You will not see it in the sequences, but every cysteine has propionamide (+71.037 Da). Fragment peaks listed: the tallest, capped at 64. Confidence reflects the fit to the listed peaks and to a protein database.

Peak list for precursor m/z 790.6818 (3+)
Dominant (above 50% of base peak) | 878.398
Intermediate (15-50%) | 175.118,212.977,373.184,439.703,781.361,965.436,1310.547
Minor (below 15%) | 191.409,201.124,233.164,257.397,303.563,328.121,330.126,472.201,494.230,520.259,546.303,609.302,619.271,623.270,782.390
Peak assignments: 175.118 (y1 +R) | 494.230 (y3 +W[Trp->Kynurenin]E) | 623.270 (y4 +E) | 781.361 (y6 +GT) | 878.398 (y7 +P) | 439.703 (y7 2+) | 965.436 (y8 +S) | 1310.547 (y11 +EES) | 472.201 (b5) | 619.271 (b6 +F)
Possible identities:
- AAEEAFVNDIEESSPGTEW[Trp->Kynurenin]ER | toss-up, 40%

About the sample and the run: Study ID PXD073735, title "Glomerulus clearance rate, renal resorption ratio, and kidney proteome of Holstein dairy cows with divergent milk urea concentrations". The sample comes from Bos taurus. The protease used was trypsin. Note that the instrument was Q Exactive HF.